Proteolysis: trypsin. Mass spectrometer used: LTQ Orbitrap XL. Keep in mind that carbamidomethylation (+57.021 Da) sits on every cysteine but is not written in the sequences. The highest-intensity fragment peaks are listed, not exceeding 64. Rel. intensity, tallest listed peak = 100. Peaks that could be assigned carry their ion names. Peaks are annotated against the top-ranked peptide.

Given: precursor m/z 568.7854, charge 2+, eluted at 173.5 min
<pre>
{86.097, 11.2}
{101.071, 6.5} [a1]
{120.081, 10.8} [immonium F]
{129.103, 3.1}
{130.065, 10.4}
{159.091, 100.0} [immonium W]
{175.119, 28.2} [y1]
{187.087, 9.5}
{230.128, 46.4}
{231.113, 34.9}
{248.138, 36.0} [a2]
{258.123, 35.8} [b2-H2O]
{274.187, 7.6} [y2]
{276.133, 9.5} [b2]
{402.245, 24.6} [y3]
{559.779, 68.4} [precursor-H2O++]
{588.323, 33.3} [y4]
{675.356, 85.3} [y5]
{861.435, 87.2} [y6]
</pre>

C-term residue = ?
R (arginine).

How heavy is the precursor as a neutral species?
1135.556 Da, the result of (m/z minus 1.00728) times 2.

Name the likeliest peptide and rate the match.
QFWSWQVR
Estimated confidence: 99%